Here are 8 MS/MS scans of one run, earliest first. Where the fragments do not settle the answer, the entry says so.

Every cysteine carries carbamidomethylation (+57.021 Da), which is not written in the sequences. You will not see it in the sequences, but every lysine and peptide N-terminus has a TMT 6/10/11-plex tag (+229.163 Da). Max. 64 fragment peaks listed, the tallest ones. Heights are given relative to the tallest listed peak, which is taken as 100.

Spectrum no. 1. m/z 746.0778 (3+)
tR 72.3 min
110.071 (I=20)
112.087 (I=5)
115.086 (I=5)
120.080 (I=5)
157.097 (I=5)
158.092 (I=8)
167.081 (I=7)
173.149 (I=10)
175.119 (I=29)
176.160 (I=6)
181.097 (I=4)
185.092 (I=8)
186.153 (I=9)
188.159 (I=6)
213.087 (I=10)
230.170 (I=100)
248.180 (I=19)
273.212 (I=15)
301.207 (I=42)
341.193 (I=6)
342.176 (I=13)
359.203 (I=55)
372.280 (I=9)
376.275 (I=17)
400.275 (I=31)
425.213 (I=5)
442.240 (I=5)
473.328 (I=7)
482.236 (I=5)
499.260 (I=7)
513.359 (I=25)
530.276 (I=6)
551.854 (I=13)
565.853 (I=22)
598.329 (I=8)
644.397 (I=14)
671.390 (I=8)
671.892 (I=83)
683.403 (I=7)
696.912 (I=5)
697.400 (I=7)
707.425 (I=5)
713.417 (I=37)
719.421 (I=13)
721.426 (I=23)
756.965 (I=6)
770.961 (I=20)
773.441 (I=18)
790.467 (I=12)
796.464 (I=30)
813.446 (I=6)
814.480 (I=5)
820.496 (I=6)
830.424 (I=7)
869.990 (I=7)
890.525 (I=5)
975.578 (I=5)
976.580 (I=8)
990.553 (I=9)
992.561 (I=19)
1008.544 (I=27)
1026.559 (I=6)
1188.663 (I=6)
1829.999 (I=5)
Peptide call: AVLMEKPDVVVGT(ph)PSR
Confidence: high, 99%
Precursor mass error: +0.5 ppm | Share of listed intensity explained: 73% | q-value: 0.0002 | Protein match: Probable ATP-dependent RNA helicase DDX56 (DDX56, Q9NY93) | Protein's organism: Homo sapiens
Explained peaks:
112.087	Imm-R-NH3
157.097	internal-VG
158.092	y1-NH3
167.081	internal-PS-H2O
175.119	y1
185.092	internal-PS
213.087	internal-PD
230.170	intact tag
273.212	a1
301.207	b1
341.193	y3-H2O
342.176	y3-NH3
359.203	y3
372.280	a2
400.275	b2
442.240	y4-H3PO4
499.260	y5-H3PO4
513.359	b3
565.853	b6(2+)
598.329	y6-H3PO4
644.397	b4
671.892	b8(2+)
683.403	y11-H3PO4(2+)
697.400	y7-H3PO4
713.417	precursor-H3PO4(3+)
721.426	b9(2+)
770.961	b10(2+)
773.441	b5
796.464	y8-H3PO4
813.446	y13-H3PO4(2+)
820.496	b11(2+)
869.990	y14-H3PO4(2+)
890.525	b13-H3PO4(2+)
1008.544	y10-H3PO4

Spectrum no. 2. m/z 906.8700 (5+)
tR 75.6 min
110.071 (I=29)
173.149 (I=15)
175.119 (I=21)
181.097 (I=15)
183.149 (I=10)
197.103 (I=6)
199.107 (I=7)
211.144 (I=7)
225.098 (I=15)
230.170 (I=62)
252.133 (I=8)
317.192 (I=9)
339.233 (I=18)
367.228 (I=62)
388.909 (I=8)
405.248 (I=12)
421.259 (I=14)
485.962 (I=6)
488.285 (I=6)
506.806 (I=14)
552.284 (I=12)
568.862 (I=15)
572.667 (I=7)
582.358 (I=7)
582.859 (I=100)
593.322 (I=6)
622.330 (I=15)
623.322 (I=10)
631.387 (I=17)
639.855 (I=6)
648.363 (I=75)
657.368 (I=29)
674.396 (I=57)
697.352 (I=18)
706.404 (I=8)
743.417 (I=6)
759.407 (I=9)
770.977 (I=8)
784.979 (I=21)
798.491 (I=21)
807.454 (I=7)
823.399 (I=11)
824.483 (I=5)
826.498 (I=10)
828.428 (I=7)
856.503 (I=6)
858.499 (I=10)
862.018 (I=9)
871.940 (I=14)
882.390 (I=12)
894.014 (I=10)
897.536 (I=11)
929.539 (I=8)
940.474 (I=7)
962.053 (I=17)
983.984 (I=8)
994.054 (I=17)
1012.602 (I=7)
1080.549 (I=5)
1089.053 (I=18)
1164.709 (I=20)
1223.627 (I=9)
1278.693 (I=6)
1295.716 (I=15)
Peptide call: HPELTKPPPLM(ox)AAEPTAPLSHSASSDPADRLS(ph)PFLAAR
Confidence: high, 99%
Precursor mass error: -1.1 ppm | Share of listed intensity explained: 83% | Protein match: TBC1 domain family member 24 (TBC1D24, Q9ULP9) | Protein's organism: Homo sapiens
Explained peaks:
110.071	Imm-H
175.119	y1
181.097	internal-PT-H2O
183.149	internal-PL-CO
197.103	internal-SH-CO
199.107	internal-PT
211.144	internal-PL
225.098	internal-SH
230.170	intact tag
317.192	y3
339.233	a1
367.228	b1
388.909	b6(3+)
405.248	internal-PPPL
421.259	b7(3+)
485.962	b9(3+)
506.806	y9-H3PO4(2+)
552.284	internal-PPPLM(ox)
572.667	b11(3+)
582.859	b6(2+)
593.322	b3
623.322	internal-PPPLM(ox)A
631.387	b7(2+)
648.363	y12-H3PO4(2+)
657.368	y6-NH3
674.396	y6
697.352	y12(2+)
706.404	b4
743.417	y7-H3PO4
784.979	b10(2+)
798.491	internal-PELTK
807.454	b5
828.428	y16-H3PO4(2+)
856.503	y8-H3PO4
858.499	b11(2+)
871.940	y17-H3PO4(2+)
894.014	b12(2+)
929.539	b13(2+)
940.474	y18-H3PO4(2+)
983.984	y19-H3PO4(2+)
994.054	b14(2+)
1012.602	y9-H3PO4
1089.053	y21-H3PO4(2+)
1164.709	b6
1223.627	y24-H3PO4(2+)
1295.716	y12-H3PO4

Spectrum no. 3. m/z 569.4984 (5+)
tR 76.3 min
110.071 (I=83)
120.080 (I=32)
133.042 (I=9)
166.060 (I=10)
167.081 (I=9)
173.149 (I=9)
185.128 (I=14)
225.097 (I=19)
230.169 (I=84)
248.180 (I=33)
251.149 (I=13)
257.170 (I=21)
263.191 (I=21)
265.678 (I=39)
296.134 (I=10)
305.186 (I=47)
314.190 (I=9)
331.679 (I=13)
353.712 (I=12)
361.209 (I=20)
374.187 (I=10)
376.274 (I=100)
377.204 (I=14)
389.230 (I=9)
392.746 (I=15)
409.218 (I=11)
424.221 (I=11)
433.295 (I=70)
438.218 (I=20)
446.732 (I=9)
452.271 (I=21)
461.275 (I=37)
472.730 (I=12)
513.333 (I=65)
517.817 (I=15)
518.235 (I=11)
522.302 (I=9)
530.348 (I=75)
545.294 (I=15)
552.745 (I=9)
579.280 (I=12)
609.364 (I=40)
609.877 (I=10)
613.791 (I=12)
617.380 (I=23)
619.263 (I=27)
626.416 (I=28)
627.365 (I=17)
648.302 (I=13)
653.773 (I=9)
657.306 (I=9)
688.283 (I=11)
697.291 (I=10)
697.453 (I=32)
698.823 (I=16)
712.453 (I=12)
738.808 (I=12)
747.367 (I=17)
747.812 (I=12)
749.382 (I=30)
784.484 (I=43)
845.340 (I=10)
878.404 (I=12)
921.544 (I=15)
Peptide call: RGPS(ph)PACSDSSTLALIHSALHK
Confidence: high, 99%
Precursor mass error: -0.4 ppm | Share of listed intensity explained: 59% | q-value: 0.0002 | Protein match: Rootletin (CROCC, Q5TZA2) | Protein's organism: Homo sapiens
Explained peaks:
110.071	Imm-H
133.042	Imm-C(cam)
185.128	internal-LA
225.097	internal-HS
230.169	intact tag
251.149	internal-IH
257.170	y2(2+)
296.134	internal-HSA
305.186	b4-H3PO4(2+)
353.712	b5-H3PO4(2+)
376.274	y1
389.230	b6-H3PO4(2+)
392.746	y5(2+)
409.218	internal-IHSA
438.218	b6(2+)
452.271	y6-H2O(2+)
461.275	y6(2+)
513.333	y2
517.817	y7(2+)
518.235	b7(2+)
552.745	b8-H2O(2+)
609.364	b4-H3PO4
609.877	y9(2+)
613.791	b10-H3PO4(2+)
619.263	b9(2+)
626.416	y3
653.773	b10-H2O(2+)
657.306	b11-H3PO4(2+)
697.291	b11-H2O(2+)
697.453	y4
747.812	b12-H2O(2+)
784.484	y5
921.544	y6

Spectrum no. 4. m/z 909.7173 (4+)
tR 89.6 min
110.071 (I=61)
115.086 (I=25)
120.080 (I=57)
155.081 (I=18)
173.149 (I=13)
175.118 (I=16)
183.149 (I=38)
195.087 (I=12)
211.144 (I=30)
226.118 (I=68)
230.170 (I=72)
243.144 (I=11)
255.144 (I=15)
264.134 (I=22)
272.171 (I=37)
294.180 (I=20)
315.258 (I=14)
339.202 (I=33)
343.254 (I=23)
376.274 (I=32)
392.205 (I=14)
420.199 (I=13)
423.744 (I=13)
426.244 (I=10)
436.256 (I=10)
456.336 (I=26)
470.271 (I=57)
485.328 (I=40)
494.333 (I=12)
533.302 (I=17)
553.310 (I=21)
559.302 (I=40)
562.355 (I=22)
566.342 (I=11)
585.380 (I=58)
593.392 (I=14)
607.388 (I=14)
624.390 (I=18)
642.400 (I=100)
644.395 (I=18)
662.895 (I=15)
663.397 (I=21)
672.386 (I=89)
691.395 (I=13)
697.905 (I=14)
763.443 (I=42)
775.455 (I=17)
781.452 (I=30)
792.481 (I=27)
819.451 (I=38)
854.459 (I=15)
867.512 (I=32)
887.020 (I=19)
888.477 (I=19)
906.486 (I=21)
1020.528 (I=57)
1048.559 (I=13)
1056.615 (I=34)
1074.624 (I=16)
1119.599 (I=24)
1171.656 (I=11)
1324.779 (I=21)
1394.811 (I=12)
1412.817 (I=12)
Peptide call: QGSGLFSNVLIS(ph)GHGPGAHPQLPLTPLT(ph)PTPR
Confidence: medium, 75%
Could also be: QGSGLFSNVLIS(ph)GHGPGAHPQLPLT(ph)PLTPTPR [very low, 10%]
Protein match: Transcriptional-regulating factor 1 (TRERF1, Q96PN7) | Protein's organism: Homo sapiens
Explained peaks under the best match:
110.071	Imm-H
120.080	Imm-F
175.118	y1
226.118	internal-PGA
230.170	intact tag
255.144	y2-NH3
272.171	y2
339.202	internal-PQL
436.256	internal-PQLP
470.271	y4
553.310	y5-H3PO4
559.302	b4
644.395	a5
672.386	b5
763.443	y7-H3PO4
819.451	b6
906.486	b7
1020.528	b8
1074.624	y10-H3PO4
1119.599	b9
1412.817	y13-H3PO4

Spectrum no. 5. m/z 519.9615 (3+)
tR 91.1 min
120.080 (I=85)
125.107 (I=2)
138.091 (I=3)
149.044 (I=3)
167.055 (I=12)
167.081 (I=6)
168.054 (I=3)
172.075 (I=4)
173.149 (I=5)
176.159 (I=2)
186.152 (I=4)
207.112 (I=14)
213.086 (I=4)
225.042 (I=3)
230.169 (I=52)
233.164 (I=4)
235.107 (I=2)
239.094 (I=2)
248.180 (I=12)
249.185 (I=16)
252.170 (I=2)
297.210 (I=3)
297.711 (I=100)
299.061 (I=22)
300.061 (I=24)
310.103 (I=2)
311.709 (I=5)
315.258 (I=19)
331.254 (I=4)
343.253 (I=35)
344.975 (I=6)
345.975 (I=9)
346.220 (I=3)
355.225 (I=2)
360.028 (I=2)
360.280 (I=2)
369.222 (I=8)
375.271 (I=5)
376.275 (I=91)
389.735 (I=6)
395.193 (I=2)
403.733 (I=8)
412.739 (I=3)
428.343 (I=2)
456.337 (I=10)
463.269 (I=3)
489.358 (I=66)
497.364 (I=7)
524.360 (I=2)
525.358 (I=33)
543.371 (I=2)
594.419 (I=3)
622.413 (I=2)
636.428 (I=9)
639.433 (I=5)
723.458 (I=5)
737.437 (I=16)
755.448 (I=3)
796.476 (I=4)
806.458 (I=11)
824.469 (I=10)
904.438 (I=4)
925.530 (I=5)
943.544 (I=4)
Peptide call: ILS(ph)PDSFIK
Confidence: high, 99%
Precursor mass error: +0.4 ppm | Share of listed intensity explained: 57% | Protein match: Abnormal spindle-like microcephaly-associated protein (ASPM, Q8IZT6) | Protein's organism: Homo sapiens
Explained peaks:
120.080	Imm-F
207.112	internal-SF-CO
213.086	internal-PD
230.169	intact tag
235.107	internal-SF
315.258	a1
343.253	b1
376.275	y1
428.343	a2
456.337	b2
489.358	y2
525.358	b3-H3PO4
622.413	b4-H3PO4
636.428	y3
723.458	y4
737.437	b5-H3PO4
824.469	b6-H3PO4
904.438	b6-H2O

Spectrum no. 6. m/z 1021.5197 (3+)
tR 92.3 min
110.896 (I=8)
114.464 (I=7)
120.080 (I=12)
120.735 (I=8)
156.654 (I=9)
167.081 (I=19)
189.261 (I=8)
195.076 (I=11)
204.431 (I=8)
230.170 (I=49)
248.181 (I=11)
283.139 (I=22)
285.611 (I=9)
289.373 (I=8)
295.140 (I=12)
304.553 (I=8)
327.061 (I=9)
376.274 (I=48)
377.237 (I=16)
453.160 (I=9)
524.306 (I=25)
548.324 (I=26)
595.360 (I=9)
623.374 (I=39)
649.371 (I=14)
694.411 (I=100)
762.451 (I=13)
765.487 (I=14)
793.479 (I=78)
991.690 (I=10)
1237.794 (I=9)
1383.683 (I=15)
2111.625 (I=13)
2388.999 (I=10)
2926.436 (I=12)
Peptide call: FFVAVPGQVIS(ph)PQSSSSGTDLTGDK
Confidence: medium, 80%
Explained peaks:
120.080	Imm-F
230.170	intact tag
283.139	internal-PGQ
376.274	y1
377.237	b1
524.306	b2
548.324	y3
623.374	b3
649.371	y4
694.411	b4
762.451	y5
765.487	a5
793.479	b5
1383.683	y12

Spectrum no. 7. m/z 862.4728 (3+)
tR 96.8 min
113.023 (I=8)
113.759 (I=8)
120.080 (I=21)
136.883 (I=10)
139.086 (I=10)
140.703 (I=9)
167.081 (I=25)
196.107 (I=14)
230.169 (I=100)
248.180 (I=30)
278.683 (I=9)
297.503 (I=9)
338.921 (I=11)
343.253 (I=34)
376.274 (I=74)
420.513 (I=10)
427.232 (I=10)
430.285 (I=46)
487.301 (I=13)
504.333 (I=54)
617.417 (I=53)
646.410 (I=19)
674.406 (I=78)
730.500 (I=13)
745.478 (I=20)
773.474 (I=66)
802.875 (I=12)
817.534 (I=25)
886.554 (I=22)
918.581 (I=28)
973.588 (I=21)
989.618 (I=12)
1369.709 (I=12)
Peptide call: LSPFVLSAGSGS(ph)PSATSILQK
Confidence: low, 60%
Could also be: LSPFVLSAGS(ph)GSPSATSILQK [very low, 20%]; LSPFVLSAGSGSPS(ph)ATSILQK [very low, 15%]
Protein match: Synergin gamma (SYNRG, Q9UMZ2) | Protein's organism: Homo sapiens
Explained peaks under the best match:
120.080	Imm-F
230.169	intact tag
343.253	b1
376.274	y1
430.285	b2
487.301	y2-NH3
504.333	y2
617.417	y3
646.410	a4
674.406	b4
730.500	y4
745.478	a5
773.474	b5
817.534	y5
886.554	b6
918.581	y6
973.588	b7
989.618	y7

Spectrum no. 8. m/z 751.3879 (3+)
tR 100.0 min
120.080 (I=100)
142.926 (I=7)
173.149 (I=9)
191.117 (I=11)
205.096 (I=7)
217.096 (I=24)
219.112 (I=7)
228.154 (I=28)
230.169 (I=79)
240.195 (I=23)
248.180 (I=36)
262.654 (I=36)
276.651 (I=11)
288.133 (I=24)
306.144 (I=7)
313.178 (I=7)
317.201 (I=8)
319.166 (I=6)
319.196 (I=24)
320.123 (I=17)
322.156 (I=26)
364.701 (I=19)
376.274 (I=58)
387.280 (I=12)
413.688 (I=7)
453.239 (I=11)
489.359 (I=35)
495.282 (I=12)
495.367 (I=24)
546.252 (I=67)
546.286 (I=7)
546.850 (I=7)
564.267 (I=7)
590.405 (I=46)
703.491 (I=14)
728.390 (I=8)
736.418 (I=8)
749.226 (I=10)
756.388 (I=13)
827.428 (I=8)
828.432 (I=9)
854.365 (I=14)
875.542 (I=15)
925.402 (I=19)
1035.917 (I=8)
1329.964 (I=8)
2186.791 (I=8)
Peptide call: SCS(ph)PLAFSAFGDLTIK
Confidence: high, 99%
Precursor mass error: +2.4 ppm | Share of listed intensity explained: 59% | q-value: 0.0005 | Protein match: Multivesicular body subunit 12A (MVB12A, Q96EY5) | Protein's organism: Homo sapiens
Explained peaks:
120.080	Imm-F
191.117	internal-AF-CO
205.096	internal-FG
219.112	internal-AF
230.169	intact tag
288.133	internal-AFS-H2O
306.144	internal-AFS
317.201	b1
320.123	internal-FGD
376.274	y1
489.359	y2
546.252	b3-H3PO4
590.405	y3
703.491	y4
756.388	b5-H3PO4
827.428	b6-H3PO4
828.432	b6-H3PO4 13C
854.365	b5
875.542	y6
925.402	b6

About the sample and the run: Species sampled: Homo sapiens. Cell lysates digested, labelled with tandem mass tags, phosphopeptides enriched by immobilized metal affinity chromatography (stepwise elution fractions); LC-MS/MS on a Q Exactive with MS2-based TMT quantitation. The protease used was trypsin. The data come from Q Exactive.